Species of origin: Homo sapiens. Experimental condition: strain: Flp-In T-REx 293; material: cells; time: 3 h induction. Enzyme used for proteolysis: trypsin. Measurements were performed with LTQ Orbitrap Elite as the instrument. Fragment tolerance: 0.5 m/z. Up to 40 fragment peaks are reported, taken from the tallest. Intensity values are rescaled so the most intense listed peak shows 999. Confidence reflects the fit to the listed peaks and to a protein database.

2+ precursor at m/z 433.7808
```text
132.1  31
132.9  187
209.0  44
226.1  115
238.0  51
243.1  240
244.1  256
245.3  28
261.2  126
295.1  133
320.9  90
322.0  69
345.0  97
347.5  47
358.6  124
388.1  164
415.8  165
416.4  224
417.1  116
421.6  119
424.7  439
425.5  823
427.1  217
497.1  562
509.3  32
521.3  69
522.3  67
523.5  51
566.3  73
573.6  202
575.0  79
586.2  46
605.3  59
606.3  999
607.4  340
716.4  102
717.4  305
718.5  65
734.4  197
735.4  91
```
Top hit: K(+4.03)QPTGLSK(+4.03)
Probability: 99%
Modifications: a SILAC label on K1 and a SILAC label on K8
Monoisotopic mass: 865.5473 Da
Error: -0.3 ppm
Cleavages seen: 5 of 7
Neutral mass: 865.547 Da
Order not shown by the fragments: T4-L6
Assigned peaks:
m/z 606.3: y6
m/z 424.7: precursor-H2O++
m/z 607.4: y6 isotope
m/z 717.4: y7-NH3
m/z 244.1: b2-NH3
m/z 734.4: y7
m/z 261.2: b2
m/z 716.4: b7
m/z 735.4: y7 isotope
m/z 718.5: y7-NH3 isotope
m/z 238.0: y2
m/z 509.3: y5